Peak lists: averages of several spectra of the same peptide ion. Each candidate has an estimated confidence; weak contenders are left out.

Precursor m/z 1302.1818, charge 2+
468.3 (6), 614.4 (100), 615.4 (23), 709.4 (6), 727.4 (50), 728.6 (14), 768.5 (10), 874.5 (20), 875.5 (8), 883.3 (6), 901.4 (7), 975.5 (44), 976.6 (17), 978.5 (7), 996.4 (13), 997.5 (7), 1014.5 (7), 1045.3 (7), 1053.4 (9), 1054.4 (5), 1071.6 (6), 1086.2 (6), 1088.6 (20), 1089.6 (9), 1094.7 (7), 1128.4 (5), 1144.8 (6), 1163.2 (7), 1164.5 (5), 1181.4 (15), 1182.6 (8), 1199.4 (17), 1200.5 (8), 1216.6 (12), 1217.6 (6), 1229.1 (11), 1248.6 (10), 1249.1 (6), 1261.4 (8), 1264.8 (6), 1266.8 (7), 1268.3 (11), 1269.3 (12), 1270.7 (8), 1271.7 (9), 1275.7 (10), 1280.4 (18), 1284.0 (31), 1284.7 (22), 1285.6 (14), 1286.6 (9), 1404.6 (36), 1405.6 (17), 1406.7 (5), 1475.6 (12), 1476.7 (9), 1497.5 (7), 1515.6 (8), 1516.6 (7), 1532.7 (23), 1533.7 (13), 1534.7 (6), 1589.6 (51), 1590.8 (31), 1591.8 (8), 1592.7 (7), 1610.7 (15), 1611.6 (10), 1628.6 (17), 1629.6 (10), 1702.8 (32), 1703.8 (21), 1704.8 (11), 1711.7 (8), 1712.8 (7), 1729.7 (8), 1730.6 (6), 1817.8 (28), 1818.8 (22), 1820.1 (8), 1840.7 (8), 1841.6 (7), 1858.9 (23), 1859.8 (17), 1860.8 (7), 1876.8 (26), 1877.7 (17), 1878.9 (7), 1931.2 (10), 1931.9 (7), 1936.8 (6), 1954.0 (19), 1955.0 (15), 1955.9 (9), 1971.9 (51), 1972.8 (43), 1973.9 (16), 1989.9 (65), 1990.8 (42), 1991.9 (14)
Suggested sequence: GQETVGTLDLGGASTQITFLPQLEK [secure, 99%]
Modifications: none
Molecular formula: C114H187N29O40
Explained intensity: 68%
Cleavages seen: 14 of 24
Residues whose order the peaks leave open: G1-T4, G6-L8, S14-T15, P21-K25
Identified fragments: y5 (614.4); b20 (1989.9); y15 (1589.6); b20-H2O (1971.9); y6 (727.4); y8 (975.5); b20-H2O 13C (1972.8); b20 13C (1990.8); y12 (1404.6); y16 (1702.8); y17 (1817.8); b19 (1876.8); b19-H2O (1858.9); y14 (1532.7); y5 13C (615.4); y17 13C (1818.8); y16 13C (1703.8); y9 (1088.6); y7 (874.5); y8 13C (976.6); y12 13C (1405.6); b17 (1628.6); b19 13C (1877.7); b13 (1199.4); b17-H2O (1610.7); b13-H2O (1181.4); y6 13C (728.6); y14 13C (1533.7); b10-H2O (996.4); y13 (1475.6); y10 (1216.6); b17 13C (1629.6); b17-H2O 13C (1611.6); y13 13C (1476.7); b11-H2O (1053.4); y9 13C (1089.6); b18 (1729.7); b18-H2O (1711.7); b13 13C (1200.5); b13-H2O 13C (1182.6); y7 13C (875.5); b10 (1014.5); y20++ (1045.3); b9 (901.4); y21++ (1094.7); b16-H2O (1497.5); b9-H2O (883.3); y10 13C (1217.6); y6-H2O (709.4); b18 13C (1730.6); b12 (1128.4)

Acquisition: Origin (species): Rattus norvegicus. The technique used to fragment the peptides was CID. Expect fragment mass errors of up to 0.5 m/z.